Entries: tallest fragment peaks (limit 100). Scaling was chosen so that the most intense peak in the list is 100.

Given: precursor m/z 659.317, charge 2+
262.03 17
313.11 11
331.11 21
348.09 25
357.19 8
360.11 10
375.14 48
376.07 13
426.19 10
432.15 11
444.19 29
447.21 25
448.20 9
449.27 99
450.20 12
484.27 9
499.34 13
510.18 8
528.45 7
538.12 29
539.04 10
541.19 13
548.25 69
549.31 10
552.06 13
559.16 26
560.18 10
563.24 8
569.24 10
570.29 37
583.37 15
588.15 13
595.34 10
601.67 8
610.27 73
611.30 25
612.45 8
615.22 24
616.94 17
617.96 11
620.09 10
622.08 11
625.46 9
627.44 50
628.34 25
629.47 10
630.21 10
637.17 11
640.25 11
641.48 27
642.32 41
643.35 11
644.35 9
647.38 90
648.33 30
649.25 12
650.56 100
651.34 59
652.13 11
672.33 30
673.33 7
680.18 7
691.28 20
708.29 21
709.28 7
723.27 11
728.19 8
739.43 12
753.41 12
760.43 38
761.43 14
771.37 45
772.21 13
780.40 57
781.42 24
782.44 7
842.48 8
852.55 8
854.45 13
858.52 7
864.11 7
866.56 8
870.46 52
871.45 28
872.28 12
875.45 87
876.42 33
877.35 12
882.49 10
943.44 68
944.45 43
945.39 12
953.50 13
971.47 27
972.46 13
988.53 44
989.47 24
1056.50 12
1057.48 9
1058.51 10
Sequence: M[Oxidation]NLYGIYSGQR [high, 99%]
Bond coverage: 7 of 10
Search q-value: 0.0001
Ion assignments: 262.03 = b2; 357.19 = b3-H2O; 360.11 = y3; 375.14 = b3; 376.07 = b3 13C; 447.21 = y4; 448.20 = y4 13C; 510.18 = a4; 538.12 = b4; 539.04 = b4 13C; 610.27 = y5; 611.30 = y5 13C; 650.56 = p-H2O++; 691.28 = b6-NH3; 708.29 = b6; 709.28 = b6 13C; 723.27 = y6; 780.40 = y7; 781.42 = y7 13C; 943.44 = y8; 944.45 = y8 13C; 1056.50 = y9; 1057.48 = y9 13C

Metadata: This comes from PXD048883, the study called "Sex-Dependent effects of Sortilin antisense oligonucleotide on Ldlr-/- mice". The biological source of the sample is Mus musculus. Experimental condition: material: aortic arch; genotype: Ldlr knockout; medium: high-fat diet; time: 15 weeks of treatment; treatment: control antisense oligonucleotide (ASO-CT). The protease used was trypsin. MS2 spectra: CID, acquired on Orbitrap Fusion Lumos. The fragment scans are low resolution (about ±0.5 m/z).